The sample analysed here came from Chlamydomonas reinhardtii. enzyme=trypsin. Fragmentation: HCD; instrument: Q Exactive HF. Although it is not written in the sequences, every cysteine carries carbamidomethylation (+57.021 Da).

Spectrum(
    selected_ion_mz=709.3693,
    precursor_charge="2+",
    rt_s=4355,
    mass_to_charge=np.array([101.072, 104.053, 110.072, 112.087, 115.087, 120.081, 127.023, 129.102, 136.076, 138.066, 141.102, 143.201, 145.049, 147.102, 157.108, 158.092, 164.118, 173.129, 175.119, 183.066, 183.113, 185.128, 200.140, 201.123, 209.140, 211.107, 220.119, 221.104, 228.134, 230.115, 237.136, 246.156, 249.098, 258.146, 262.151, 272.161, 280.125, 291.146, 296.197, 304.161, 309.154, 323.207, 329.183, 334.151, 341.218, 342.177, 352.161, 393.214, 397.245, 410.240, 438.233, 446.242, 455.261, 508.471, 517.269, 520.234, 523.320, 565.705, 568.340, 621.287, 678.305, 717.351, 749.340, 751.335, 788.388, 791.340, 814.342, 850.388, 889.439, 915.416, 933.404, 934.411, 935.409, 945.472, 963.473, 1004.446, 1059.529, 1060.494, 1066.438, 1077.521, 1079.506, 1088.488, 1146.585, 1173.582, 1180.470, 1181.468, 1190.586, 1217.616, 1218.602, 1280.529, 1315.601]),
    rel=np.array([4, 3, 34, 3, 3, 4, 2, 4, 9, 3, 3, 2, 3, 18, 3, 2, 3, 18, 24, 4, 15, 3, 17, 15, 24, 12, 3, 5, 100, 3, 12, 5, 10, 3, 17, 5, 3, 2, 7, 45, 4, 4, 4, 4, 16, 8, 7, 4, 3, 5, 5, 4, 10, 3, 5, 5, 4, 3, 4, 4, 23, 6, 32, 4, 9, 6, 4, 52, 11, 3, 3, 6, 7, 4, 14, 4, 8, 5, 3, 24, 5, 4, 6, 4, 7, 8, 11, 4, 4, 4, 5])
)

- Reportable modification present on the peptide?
  None.

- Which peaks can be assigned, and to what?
  175.119 (y(1) +R), 304.161 (y(2) +E), 520.234 (y(4) +TD), 621.287 (y(5) +T), 678.305 (y(6) +G), 749.340 (y(7) +A), 850.388 (y(8) +T), 963.473 (y(9) +L), 1077.521 (y(10) +N), 1190.586 (y(11) +I), 228.134 (b(2) +LN), 341.218 (b(3) +I), 455.261 (b(4) +N), 568.340 (b(5) +L), 157.108 (y(1)-H2O), 158.092 (y(1)-NH3), 945.472 (y(9)-H2O), 1060.494 (y(10)-NH3), 1173.582 (y(11)-NH3), 211.107 (b(2)-NH3), 323.207 (b(3)-H2O), 438.233 (b(4)-NH3), 200.140 (a(2)), 230.115 (int(TAG)), 329.183 (int(NLT)), 342.177 (int(NIN)), 112.087 (R-NH3 immonium)

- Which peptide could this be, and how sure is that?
  LNINLTAGTTDER (99%)